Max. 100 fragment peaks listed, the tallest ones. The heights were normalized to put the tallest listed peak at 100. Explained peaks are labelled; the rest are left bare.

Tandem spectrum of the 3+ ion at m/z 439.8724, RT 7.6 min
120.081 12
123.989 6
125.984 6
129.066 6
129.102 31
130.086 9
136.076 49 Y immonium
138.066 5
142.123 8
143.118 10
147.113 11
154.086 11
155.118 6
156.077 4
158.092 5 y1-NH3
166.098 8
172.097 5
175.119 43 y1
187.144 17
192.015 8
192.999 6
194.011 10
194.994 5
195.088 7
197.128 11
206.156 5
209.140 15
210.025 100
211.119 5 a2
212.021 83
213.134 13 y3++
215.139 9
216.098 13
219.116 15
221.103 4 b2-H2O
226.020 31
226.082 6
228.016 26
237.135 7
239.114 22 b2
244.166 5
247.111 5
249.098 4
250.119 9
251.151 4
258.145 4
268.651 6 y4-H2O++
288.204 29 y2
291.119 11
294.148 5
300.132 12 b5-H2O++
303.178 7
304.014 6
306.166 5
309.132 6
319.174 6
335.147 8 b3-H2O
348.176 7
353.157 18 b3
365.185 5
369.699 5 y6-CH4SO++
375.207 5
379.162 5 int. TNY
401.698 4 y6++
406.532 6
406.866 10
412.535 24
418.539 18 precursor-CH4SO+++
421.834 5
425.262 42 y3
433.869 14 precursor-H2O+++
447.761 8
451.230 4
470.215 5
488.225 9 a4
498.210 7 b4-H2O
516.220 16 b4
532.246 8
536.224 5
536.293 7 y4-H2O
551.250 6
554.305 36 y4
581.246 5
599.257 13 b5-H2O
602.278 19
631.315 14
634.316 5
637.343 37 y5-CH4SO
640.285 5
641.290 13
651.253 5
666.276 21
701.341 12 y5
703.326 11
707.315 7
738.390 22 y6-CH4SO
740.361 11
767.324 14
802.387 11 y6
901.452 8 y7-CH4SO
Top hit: HTNYTM(+15.99)EHIR
Match confidence: near certain, 99%
Intensity explained: 37%
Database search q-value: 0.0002
Observed mass: 1316.595 Da

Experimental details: The sample originates from Homo sapiens. Sample conditions: material: oocyte (single cell); time: germinal vesicle stage; treatment: none (immature). The digesting enzyme was trypsin. MS2 spectra: HCD, acquired on Q Exactive HF.